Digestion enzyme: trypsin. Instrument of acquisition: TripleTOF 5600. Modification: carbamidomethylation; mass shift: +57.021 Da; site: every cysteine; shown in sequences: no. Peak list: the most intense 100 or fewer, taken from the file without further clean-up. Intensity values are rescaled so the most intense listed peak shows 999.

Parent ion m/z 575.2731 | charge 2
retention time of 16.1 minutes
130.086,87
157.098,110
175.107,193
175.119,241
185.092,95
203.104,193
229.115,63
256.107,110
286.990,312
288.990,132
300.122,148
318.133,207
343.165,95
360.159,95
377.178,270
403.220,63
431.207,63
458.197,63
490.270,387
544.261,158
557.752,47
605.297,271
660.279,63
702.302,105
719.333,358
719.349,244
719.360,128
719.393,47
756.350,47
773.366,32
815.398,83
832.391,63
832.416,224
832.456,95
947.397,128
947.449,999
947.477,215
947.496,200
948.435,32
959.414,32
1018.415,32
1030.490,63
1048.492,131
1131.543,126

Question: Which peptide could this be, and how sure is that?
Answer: TTDLNDLSDR
Confidence: 99%

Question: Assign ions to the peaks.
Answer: 175.119 y1, 377.178 y3, 490.270 y4, 605.297 y5, 719.333 y6, 832.416 y7, 947.449 y8, 1048.492 y9, 203.104 b2, 318.133 b3, 431.207 b4, 660.279 b6, 773.366 b7, 360.159 y3-NH3, 702.302 y6-NH3, 815.398 y7-NH3, 1030.490 y9-H2O, 185.092 b2-H2O, 300.122 b3-H2O, 756.350 b7-NH3, 175.107 a2, 403.220 a4, 343.165 internal-DLN

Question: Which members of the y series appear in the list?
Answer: y1, y3, y4, y5, y6, y7, y8 and y9.

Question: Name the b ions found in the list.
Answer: b2, b3, b4, b6 and b7.